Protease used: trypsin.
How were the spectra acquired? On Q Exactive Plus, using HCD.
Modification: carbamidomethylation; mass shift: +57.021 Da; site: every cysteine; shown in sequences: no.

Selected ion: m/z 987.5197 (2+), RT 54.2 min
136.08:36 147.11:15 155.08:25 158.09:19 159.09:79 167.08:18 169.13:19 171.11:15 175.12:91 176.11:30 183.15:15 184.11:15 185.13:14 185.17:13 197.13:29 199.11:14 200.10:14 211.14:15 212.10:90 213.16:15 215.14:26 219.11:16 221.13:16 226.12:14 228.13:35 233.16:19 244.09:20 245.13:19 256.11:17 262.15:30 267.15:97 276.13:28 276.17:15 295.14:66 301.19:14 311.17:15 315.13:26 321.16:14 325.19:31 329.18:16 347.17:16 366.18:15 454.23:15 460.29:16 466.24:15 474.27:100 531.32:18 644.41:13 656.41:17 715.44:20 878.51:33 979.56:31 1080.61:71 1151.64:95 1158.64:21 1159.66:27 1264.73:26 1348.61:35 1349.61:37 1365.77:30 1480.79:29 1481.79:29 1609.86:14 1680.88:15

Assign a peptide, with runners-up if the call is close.
FFAGADTLATTYALATAIR
Assignment confidence: confident, 99%

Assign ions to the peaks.
y1 175.12 | y4 460.29 | y5 531.32 | y6 644.41 | y7 715.44 | y8 878.51 | y9 979.56 | y10 1080.61 | y11 1151.64 | y12 1264.73 | y13 1365.77 | y14 1480.79 | b2 295.14 | b3 366.18 | y1-NH3 158.09 | a2 267.15 | AGA internal 200.10 | GAD internal 244.09 | FAG internal 276.13 | AGAD internal 315.13 | FAGA internal 347.17 | imm(Y) 136.08 | y14 isotope 1481.79

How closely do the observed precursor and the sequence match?
Against the calculated m/z of 987.5202, the error is -0.5 ppm.

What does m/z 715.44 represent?
That's y7 at m/z 715.44, in other words the last 7 residues (ALATAIR), charge 1+.